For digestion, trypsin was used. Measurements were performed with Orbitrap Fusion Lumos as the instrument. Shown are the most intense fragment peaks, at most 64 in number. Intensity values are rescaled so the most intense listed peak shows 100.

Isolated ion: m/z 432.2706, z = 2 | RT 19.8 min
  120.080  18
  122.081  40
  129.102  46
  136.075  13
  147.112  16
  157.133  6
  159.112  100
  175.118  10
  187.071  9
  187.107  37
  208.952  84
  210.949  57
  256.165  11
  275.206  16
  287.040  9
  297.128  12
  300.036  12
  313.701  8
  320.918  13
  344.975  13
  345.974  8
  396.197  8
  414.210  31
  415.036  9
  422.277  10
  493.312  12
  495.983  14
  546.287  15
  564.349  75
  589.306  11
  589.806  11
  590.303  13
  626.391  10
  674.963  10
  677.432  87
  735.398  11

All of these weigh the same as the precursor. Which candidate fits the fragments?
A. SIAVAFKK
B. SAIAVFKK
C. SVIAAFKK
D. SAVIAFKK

Answer: C
Per candidate, the matched b and y ions number 4 for A, 3 for B, 7 for C and 4 for D.

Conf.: very strong, 99%
Peaks accounted for: 120.080 (F immonium), 129.102 (y1-H2O), 147.112 (y1), 159.112 (a2), 187.107 (b2), 256.165 (int. IAA), 275.206 (y2), 422.277 (y3), 493.312 (y4), 564.349 (y5), 677.432 (y6)